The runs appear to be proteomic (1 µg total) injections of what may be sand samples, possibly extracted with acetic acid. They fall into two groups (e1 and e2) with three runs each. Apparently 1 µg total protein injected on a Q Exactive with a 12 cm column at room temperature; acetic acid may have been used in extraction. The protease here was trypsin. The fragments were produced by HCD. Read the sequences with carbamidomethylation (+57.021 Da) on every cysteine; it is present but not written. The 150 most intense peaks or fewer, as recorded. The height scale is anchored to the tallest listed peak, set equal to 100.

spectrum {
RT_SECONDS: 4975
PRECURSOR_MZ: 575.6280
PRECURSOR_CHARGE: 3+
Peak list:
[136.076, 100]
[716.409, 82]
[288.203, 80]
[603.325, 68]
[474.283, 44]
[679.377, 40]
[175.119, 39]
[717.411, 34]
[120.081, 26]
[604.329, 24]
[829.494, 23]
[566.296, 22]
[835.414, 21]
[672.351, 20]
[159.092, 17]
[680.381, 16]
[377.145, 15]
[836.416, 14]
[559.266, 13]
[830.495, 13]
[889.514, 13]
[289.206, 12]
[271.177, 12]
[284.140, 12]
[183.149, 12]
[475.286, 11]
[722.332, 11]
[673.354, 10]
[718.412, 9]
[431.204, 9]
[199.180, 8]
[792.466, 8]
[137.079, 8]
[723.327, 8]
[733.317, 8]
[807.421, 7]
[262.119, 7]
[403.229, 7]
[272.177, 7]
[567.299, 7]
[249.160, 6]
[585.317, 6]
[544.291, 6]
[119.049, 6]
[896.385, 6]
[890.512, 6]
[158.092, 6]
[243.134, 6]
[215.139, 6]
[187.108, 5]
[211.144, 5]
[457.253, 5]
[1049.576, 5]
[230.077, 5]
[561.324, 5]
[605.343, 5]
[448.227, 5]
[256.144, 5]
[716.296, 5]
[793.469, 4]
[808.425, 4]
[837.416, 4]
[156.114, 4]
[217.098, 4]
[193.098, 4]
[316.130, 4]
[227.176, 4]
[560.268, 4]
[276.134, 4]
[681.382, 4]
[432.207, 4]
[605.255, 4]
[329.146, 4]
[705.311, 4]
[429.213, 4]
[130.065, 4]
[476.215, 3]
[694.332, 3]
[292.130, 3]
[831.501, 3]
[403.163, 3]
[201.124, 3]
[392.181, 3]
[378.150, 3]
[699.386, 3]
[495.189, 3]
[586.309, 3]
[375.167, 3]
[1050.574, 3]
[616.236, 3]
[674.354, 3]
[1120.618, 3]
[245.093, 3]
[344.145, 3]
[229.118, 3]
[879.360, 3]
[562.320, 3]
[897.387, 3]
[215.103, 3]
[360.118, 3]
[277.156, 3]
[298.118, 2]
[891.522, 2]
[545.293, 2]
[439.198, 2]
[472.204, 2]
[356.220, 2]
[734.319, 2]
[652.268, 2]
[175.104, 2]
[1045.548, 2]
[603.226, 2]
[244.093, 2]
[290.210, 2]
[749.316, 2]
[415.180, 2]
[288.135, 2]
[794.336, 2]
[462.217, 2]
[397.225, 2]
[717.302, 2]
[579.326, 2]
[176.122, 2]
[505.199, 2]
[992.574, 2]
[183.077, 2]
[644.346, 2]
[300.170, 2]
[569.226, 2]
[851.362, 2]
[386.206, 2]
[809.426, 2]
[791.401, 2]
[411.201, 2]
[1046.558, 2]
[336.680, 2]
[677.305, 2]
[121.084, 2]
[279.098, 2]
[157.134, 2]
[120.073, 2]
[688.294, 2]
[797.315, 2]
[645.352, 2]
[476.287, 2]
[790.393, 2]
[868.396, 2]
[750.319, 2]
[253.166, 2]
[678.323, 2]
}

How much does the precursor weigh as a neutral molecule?
In daltons, 1723.862, from (m/z − 1.00728) × 3.

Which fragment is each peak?
y1 +R 175.119
y2 +I 288.203
y3 +W 474.283
y4 +E 603.325
y5 +L 716.409
y6 +L 829.494
y8 +GY 1049.576
y9 +A 1120.618
b2 +FN 262.119
b3 +D 377.145
b4 +V 476.215
b5 +E 605.255
b7 +AG 733.317
b8 +Y 896.385
y1-NH3 158.092
y2-NH3 271.177
y3-NH3 457.253
y4-H2O 585.317
y5-NH3 699.386
b2-NH3 245.093
b3-NH3 360.118
b7-NH3 716.296
b8-NH3 879.360
internal DV-CO 187.108
internal LL-CO 199.180
internal VE-CO 201.124
internal DV 215.103
internal LE-CO 215.139
internal LL 227.176
internal VE 229.118
internal ND 230.077
internal LE 243.134
internal YL-CO 249.160
internal WI-CO 272.177
internal YL 277.156
internal EW-CO 288.135
internal AGY 292.130
internal EW-H2O 298.118
internal WI 300.170
internal EW 316.130
internal NDV 329.146
internal DVE 344.145
internal LLE 356.220
internal LEW-H2O 411.201
internal DVEA 415.180
internal LEW 429.213
imm F 120.081
imm Y 136.076
imm W 159.092
imm F iso1 121.084
imm Y iso1 137.079
y1 iso1 176.122
y2 iso1 289.206
y2 iso2 290.210
b3 iso1 378.150
y3 iso1 475.286
y3 iso2 476.287
y4 iso1 604.329
b7-NH3 iso1 717.302
y5 iso1 717.411
y5 iso2 718.412
b7 iso1 734.319
y6 iso1 830.495
y6 iso2 831.501
b8 iso1 897.387
y8 iso1 1050.574

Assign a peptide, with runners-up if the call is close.
FNDVEAGYLLEWIR
Confidence: 99%
Also possible: none in contention

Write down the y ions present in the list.
y1, y2, y3, y4, y5, y6, y8 and y9.

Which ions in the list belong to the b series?
b2, b3, b4, b5, b7 and b8.